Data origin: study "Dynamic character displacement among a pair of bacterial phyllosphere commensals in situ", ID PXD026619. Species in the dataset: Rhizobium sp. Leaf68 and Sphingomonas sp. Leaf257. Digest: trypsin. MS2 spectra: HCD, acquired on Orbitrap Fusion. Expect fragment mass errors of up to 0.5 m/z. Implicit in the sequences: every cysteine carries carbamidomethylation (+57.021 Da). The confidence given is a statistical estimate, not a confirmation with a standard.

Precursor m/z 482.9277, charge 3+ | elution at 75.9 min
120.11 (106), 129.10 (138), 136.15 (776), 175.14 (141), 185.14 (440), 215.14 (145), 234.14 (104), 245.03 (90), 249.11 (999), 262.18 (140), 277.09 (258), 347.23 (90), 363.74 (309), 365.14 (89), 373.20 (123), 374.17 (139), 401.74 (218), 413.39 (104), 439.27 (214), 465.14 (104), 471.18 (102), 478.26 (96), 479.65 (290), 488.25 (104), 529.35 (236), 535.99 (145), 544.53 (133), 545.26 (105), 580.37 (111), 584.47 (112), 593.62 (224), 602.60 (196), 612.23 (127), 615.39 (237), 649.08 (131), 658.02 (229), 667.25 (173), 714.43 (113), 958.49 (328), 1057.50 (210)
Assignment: IYIVDEVHMLSK
How sure: 0.99
Monoisotopic mass: 1445.7588 Da
Intensity explained: 51%
Cleavages seen: 9 of 11
Assigned peaks:
129.10 y1-H2O
136.15 immonium Y
234.14 y2
249.11 a2
277.09 b2
347.23 y3
413.39 y7-H2O^2
478.26 y4
479.65 y8^2
529.35 y9^2
615.39 y5
667.25 y11^2
714.43 y6
958.49 y8
1057.50 y9